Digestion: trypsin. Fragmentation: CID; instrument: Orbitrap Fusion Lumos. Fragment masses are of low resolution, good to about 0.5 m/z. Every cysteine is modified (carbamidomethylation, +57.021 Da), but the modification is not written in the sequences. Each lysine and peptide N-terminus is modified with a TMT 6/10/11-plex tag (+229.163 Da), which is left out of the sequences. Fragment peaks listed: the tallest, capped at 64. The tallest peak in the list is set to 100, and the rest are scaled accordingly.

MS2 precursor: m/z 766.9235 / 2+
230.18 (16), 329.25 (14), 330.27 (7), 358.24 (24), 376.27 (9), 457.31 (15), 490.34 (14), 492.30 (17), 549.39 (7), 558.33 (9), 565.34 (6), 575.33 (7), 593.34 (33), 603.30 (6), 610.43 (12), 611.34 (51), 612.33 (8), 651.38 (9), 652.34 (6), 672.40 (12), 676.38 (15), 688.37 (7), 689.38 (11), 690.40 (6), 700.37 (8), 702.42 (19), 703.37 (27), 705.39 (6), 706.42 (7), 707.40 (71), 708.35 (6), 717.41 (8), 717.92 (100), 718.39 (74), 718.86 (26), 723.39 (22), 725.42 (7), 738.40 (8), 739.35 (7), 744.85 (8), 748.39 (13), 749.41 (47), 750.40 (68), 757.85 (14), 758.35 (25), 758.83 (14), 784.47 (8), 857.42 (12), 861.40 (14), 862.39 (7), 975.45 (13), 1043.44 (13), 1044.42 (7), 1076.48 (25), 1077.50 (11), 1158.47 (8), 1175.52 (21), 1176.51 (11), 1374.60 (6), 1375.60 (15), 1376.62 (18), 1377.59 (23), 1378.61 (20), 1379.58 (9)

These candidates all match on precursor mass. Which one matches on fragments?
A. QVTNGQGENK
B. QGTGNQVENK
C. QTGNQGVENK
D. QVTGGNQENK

Answer: A, QVTNGQGENK.

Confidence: 99%
Assignments: 1076.48 y8, 358.24 b1, 1175.52 y9, 676.38 y4, 457.31 b2, 490.34 y2, 861.40 y6, 757.85 prec-H2O^2, 1043.44 b8, 975.45 y7, 672.40 b4, 857.42 b6, 1077.50 y8 isotope, 1176.51 y9 isotope, 376.27 y1, 558.33 b3, 862.39 y6 isotope, 1044.42 b8 isotope